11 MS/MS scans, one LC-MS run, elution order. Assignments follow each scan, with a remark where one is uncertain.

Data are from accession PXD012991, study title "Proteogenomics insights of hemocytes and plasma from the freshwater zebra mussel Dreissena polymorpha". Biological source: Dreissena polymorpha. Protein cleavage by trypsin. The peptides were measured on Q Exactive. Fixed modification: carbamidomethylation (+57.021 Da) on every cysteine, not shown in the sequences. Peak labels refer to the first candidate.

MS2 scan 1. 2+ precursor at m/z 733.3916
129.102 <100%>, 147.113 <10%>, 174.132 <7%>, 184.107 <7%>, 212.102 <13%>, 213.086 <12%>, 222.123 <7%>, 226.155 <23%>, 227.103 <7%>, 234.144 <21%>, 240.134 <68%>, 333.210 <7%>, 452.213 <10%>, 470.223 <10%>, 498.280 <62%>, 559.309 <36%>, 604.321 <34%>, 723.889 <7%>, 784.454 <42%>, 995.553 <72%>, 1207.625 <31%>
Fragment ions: 129.10 is y1-H2O | 147.11 is y1 | 184.11 is int. PN-CO | 212.10 is int. PN | 213.09 is int. PD | 226.16 is int. KP | 227.10 is int. PE | 234.14 is y2 | 240.13 is b2-H2O | 333.21 is y3 | 452.21 is b4-H2O | 470.22 is b4 | 498.28 is y9^2 | 559.31 is y5 | 604.32 is y11^2 | 723.89 is parent-H2O^2 | 784.45 is y7 | 995.55 is y9 | 1207.63 is y11
Peptide: EKPDPNPKPEVSK picked at isotope +1 (99%)

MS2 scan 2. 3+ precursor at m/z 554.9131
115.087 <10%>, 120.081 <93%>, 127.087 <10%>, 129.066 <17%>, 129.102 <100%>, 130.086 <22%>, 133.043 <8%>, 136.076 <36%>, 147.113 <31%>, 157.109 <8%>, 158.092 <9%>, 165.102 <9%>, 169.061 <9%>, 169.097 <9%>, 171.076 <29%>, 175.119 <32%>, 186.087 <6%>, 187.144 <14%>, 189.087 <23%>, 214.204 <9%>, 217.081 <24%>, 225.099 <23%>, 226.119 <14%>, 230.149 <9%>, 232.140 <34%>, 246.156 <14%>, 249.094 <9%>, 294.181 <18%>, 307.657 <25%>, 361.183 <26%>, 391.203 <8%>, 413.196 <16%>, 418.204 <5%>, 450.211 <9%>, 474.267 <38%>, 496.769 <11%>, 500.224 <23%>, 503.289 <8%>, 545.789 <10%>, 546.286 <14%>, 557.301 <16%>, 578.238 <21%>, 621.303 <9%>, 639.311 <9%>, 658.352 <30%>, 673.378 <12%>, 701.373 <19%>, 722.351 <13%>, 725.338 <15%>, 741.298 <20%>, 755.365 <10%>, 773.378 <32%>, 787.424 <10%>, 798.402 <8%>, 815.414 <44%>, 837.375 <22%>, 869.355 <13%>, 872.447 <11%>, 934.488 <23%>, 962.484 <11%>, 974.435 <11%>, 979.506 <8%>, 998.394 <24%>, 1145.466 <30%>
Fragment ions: 120.08 is imm. F | 133.04 is imm. C(cam) | 136.08 is imm. Y | 157.11 is y1-H2O | 158.09 is y1-NH3 | 175.12 is y1 | 189.09 is a2 | 217.08 is b2 | 418.20 is y3 | 578.24 is y4 | 741.30 is y5 | 869.36 is y6 | 998.39 is y7 | 1145.47 is y8
Peptide: TDATKFEQYCNER picked at isotope +1 (99%)

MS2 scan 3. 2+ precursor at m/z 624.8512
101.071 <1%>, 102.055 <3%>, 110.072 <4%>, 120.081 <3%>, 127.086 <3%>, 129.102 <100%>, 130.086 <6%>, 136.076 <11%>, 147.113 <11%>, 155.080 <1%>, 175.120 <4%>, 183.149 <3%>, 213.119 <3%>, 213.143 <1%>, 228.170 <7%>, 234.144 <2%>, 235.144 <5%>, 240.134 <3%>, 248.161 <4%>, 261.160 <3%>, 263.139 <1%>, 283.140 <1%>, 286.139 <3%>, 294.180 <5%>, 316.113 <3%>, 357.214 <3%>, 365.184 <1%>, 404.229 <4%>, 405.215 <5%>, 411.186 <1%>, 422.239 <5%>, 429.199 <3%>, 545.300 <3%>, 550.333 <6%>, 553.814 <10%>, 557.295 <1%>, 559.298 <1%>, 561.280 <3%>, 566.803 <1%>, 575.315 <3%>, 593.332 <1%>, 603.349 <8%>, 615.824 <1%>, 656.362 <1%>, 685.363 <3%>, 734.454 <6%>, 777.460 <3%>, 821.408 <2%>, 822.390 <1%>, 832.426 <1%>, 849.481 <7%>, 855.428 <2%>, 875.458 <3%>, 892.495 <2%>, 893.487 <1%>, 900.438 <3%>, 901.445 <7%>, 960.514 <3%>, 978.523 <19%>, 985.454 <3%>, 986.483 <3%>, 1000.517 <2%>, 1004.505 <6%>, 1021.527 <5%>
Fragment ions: 101.07 is imm. Q | 102.06 is imm. E | 120.08 is imm. F | 129.10 is y1-H2O | 130.09 is y1-NH3 | 147.11 is y1 | 228.17 is b2 | 263.14 is b5-H2O^2 | 294.18 is y2 | 316.11 is int. EDA | 357.21 is b3 | 404.23 is y3-H2O | 405.22 is y3-NH3 | 422.24 is y3 | 429.20 is int. EDAI | 566.80 is y9-NH3^2 | 575.32 is y9^2 | 656.36 is b6 | 777.46 is y6 | 875.46 is y7-NH3 | 892.50 is y7 | 1004.51 is y8-NH3 | 1021.53 is y8
Peptide: VKEDAIK(+43.01)QFK (60%) or VK(+43.01)EDAIKQFK (25%) or (+43.01)-VKEDAIKQFK (5%)
The fragments leave the site open.

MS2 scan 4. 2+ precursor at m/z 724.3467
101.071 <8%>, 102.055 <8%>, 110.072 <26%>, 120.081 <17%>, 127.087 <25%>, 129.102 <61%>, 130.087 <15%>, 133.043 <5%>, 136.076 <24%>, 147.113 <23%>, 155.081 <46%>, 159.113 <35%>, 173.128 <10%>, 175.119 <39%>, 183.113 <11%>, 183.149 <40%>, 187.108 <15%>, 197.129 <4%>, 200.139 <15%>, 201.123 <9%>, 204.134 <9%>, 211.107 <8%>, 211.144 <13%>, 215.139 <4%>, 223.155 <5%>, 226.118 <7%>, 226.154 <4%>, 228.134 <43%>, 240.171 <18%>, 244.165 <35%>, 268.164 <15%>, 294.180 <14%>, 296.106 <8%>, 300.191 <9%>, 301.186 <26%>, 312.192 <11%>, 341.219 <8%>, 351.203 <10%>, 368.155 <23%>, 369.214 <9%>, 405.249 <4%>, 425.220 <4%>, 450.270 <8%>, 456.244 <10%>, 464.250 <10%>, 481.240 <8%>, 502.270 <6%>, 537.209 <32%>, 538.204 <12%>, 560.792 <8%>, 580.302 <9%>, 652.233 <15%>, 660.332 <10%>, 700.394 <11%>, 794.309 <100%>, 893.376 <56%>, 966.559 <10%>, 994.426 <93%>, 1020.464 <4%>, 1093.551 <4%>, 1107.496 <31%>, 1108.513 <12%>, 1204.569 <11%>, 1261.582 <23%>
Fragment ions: 133.04 is imm. C(cam) | 159.11 is a2 | 175.12 is y1 | 187.11 is b2 | 226.12 is b3-H2O | 268.16 is int. GPI | 294.18 is int. PIT-H2O | 312.19 is int. PIT | 369.21 is int. GPIT | 537.21 is y4 | 652.23 is y5 | 794.31 is y7 | 893.38 is y8 | 994.43 is y9 | 1204.57 is y11 | 1261.58 is y12
Peptide: SVGPITVAADCSDR (99%)

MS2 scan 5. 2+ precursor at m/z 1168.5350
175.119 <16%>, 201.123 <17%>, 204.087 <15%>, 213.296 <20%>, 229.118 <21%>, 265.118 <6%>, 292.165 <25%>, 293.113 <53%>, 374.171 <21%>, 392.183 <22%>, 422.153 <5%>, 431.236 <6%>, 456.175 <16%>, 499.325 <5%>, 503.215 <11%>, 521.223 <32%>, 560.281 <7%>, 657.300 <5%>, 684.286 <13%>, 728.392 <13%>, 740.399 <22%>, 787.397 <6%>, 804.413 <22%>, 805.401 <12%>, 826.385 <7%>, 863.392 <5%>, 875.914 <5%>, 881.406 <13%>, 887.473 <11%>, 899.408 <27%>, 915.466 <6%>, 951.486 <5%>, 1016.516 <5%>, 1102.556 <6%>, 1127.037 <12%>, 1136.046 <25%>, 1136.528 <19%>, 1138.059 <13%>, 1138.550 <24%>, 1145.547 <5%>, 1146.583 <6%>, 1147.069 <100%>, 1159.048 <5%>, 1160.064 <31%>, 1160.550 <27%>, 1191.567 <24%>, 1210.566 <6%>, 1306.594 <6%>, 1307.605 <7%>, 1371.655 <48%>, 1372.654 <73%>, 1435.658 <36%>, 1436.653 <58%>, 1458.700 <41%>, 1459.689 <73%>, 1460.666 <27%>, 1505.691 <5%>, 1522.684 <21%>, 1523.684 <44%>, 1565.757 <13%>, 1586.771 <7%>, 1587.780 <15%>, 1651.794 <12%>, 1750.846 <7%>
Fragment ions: 175.12 is y1 | 201.12 is a2 | 229.12 is b2 | 374.17 is b3-H2O | 392.18 is b3 | 456.18 is int. YEY | 503.22 is b4-H2O | 521.22 is b4 | 684.29 is b5 | 804.41 is y7 | 881.41 is b7-H2O | 887.47 is y8-CH4SO | 899.41 is b7 | 951.49 is y8 | 1016.52 is y9-CH4SO | 1191.57 is y10-H2O | 1371.66 is y12-CH4SO | 1372.65 is y12-CH4SO+i | 1435.66 is y12 | 1436.65 is y12+i | 1522.68 is y13 | 1523.68 is y13+i | 1586.77 is y14-CH4SO | 1587.78 is y14-CH4SO+i
Peptide: EVYEYKSPEEEFPSGM(+15.99)LQR picked at isotope +2 (98%)

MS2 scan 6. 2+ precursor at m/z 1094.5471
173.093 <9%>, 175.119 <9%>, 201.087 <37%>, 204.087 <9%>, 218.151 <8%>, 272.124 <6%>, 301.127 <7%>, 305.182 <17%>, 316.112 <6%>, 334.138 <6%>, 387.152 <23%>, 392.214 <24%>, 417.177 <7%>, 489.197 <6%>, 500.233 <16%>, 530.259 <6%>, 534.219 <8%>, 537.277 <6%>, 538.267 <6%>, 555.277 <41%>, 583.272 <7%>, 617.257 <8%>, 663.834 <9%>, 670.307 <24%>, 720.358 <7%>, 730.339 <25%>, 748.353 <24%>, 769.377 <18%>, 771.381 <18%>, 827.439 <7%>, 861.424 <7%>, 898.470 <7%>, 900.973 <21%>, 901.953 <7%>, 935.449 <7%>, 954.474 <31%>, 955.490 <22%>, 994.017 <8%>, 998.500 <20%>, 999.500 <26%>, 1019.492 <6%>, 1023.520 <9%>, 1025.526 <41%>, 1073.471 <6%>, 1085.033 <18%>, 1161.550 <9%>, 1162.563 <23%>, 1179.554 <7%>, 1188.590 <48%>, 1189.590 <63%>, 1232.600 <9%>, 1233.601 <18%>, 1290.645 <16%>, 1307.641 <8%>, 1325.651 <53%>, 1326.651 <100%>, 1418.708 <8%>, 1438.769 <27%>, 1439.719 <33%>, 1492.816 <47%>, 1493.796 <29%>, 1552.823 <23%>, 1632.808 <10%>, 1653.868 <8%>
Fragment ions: 173.09 is a2 | 201.09 is b2 | 218.15 is y2 | 272.12 is b3 | 301.13 is int. HY | 305.18 is y3 | 316.11 is int. EAD | 334.14 is int. ADF | 387.15 is b4 | 392.21 is y4 | 534.22 is b5 | 555.28 is y5 | 617.26 is b6-H2O | 670.31 is y6 | 720.36 is a7 | 730.34 is b7-H2O | 748.35 is b7 | 769.38 is y7 | 998.50 is b9 | 999.50 is b9+i | 1025.53 is y10 | 1085.03 is parent-NH3^2 | 1161.55 is b10 | 1188.59 is y11 | 1189.59 is y11+i | 1232.60 is b11 | 1233.60 is b11+i | 1307.64 is y12-H2O | 1325.65 is y12 | 1326.65 is y12+i
Peptide: AEADFTLIHYAGKVDYSSAK picked at isotope +2 (99%)

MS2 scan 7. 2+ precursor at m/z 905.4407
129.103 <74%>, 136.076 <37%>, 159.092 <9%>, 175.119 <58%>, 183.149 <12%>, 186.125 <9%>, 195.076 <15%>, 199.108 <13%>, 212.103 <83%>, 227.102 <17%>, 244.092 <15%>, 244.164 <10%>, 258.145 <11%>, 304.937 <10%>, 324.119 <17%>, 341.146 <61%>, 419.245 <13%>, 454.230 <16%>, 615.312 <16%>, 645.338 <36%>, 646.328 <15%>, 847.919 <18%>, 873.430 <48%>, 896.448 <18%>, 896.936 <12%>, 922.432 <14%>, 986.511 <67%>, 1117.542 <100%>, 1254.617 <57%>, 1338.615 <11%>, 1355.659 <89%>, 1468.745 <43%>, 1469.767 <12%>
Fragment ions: 175.12 is y1 | 195.08 is b2-NH3 | 199.11 is int. PE-CO | 212.10 is b2 | 227.10 is int. PE | 324.12 is b3-NH3 | 341.15 is b3 | 419.25 is y3 | 454.23 is b4 | 645.34 is y5 | 847.92 is y14^2 | 873.43 is y7 | 986.51 is y8 | 1117.54 is y9 | 1254.62 is y10 | 1355.66 is y11 | 1468.75 is y12
Peptide: NPEITHMLNNPELMR picked at isotope +1 (99%)

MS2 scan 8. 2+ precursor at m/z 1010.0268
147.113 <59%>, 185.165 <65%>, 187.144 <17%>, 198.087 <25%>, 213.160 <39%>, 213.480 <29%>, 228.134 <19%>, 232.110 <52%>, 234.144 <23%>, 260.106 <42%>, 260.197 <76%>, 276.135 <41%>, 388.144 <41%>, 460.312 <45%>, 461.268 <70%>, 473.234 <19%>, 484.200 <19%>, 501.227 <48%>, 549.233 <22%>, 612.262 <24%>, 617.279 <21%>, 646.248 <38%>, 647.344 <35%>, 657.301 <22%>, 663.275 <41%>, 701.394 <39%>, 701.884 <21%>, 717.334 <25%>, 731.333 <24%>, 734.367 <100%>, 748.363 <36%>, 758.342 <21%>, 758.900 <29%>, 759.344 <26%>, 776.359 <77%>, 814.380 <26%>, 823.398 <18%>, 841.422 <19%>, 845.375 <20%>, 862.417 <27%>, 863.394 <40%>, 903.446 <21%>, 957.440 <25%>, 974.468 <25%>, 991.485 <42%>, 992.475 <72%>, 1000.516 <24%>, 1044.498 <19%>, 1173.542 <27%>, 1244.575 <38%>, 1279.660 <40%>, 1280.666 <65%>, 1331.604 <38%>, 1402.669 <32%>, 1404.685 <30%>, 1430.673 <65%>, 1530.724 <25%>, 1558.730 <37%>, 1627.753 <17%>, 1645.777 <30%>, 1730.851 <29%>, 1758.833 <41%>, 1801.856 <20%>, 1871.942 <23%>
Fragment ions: 147.11 is y1 | 185.17 is a2 | 213.16 is b2 | 260.20 is y2 | 460.31 is y4 | 617.28 is b6 | 657.30 is b13-H2O^2 | 701.39 is y13^2 | 758.90 is y14^2 | 814.38 is b16-H2O^2 | 823.40 is b16^2 | 903.45 is y17^2 | 1000.52 is parent-H2O^2 | 1044.50 is b10 | 1173.54 is b11 | 1244.58 is b12 | 1331.60 is b13 | 1430.67 is b14 | 1558.73 is b15 | 1627.75 is b16-H2O | 1645.78 is b16 | 1730.85 is a17 | 1758.83 is b17 | 1871.94 is b18
Peptide: LVSSDDVGRDEASVQSLLK picked at isotope +1 (99%)

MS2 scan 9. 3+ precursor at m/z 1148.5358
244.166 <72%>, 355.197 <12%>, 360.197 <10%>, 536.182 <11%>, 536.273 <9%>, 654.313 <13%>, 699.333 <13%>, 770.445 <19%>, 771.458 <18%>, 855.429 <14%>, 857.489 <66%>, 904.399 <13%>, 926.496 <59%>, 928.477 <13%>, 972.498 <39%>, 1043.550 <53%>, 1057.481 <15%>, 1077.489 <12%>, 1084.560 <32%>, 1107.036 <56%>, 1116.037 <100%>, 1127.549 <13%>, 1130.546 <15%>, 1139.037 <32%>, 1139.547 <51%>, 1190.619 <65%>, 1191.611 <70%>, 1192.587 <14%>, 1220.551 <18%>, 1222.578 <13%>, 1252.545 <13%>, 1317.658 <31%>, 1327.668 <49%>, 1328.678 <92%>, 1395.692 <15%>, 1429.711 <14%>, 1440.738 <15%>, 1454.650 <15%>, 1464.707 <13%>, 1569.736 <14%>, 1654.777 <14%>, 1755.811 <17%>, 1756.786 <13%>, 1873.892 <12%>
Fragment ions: 244.17 is y2 | 355.20 is y3-H2O | 536.27 is y4 | 699.33 is y5 | 855.43 is y7 | 1057.48 is y9 | 1220.55 is y10 | 1454.65 is y12 | 1464.71 is b15 | 1654.78 is y14 | 1755.81 is y15
Peptide: M(+15.99)AIAN(+0.98)HGPISVGIDASHTSLSFYSDGVYYEPK (45%) or M(+15.99)AIANHGPISVGIDASHTSLSFYSDGVYYEPK picked at isotope +1 (45%)
A deamidated peptide is hard to tell from a heavier isotope of the unmodified one.

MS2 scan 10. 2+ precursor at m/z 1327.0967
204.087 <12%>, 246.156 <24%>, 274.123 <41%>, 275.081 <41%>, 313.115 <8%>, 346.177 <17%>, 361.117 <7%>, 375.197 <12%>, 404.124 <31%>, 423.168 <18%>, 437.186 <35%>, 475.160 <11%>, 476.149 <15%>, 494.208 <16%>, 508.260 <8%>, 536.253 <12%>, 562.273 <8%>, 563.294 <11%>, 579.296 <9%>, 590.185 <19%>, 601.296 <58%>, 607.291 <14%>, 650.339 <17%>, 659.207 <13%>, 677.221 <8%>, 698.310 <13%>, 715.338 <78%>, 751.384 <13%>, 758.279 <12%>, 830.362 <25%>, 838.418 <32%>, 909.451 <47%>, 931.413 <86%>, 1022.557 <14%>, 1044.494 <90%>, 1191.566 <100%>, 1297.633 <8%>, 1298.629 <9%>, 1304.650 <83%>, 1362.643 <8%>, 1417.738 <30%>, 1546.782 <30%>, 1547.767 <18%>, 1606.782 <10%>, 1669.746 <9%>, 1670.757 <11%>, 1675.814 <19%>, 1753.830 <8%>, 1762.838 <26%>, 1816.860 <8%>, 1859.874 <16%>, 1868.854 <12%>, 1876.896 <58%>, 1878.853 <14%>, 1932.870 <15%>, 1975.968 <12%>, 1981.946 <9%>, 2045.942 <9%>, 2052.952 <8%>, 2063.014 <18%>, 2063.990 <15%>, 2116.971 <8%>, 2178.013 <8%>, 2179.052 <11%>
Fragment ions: 246.16 is y2 | 275.08 is b2 | 361.12 is int. CEA | 375.20 is y3 | 404.12 is b3 | 475.16 is b4 | 590.19 is b5 | 601.30 is y5 | 659.21 is b6-H2O | 677.22 is b6 | 698.31 is y6-NH3 | 715.34 is y6 | 758.28 is b7-H2O | 830.36 is y7 | 838.42 is y14^2 | 931.41 is y8 | 1044.49 is y9 | 1191.57 is y10 | 1304.65 is y11 | 1417.74 is y12 | 1546.78 is y13 | 1675.81 is y14 | 1762.84 is y15 | 1859.87 is y16-NH3 | 1876.90 is y16 | 1975.97 is y17 | 2045.94 is y18-NH3 | 2063.01 is y18 | 2178.01 is y19
Peptide: NCEADSVNSEEILFLTDNPEEAR picked at isotope +1 (99%)

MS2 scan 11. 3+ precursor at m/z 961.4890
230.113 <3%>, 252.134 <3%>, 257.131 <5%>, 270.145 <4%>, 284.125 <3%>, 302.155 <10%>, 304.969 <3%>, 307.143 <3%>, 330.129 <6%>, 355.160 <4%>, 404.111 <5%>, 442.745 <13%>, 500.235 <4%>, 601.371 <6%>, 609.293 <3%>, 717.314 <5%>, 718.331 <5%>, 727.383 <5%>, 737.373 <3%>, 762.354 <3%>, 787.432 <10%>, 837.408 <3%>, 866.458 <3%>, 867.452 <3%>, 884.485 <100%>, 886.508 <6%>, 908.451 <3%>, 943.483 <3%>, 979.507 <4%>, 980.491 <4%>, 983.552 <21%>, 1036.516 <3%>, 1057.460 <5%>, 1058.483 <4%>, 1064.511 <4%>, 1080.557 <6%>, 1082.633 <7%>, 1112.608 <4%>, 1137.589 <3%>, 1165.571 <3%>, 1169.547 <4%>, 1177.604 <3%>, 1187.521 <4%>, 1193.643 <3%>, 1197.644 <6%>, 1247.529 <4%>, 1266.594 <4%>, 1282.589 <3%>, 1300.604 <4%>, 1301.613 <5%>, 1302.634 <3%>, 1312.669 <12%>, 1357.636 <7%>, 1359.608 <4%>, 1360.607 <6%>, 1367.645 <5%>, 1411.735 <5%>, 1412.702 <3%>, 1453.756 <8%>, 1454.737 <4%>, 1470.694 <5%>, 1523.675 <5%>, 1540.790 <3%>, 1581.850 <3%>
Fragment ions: 284.13 is int. PGE | 302.16 is b3 | 330.13 is int. VDD | 355.16 is int. PGEA | 442.75 is y8^2 | 601.37 is y5 | 787.43 is y7 | 866.46 is y8-H2O | 867.45 is y8-NH3 | 884.49 is y8 | 983.55 is y9 | 1082.63 is y10 | 1187.52 is b11 | 1197.64 is y11 | 1282.59 is b12-H2O | 1300.60 is b12 | 1301.61 is b12+i | 1312.67 is y12 | 1357.64 is b13 | 1411.74 is y13 | 1412.70 is y26^2 | 1470.69 is b14 | 1581.85 is y15
Peptide: GLMMTTEQAHSIGLVDDVVPGEAILER picked at isotope +1 (99%)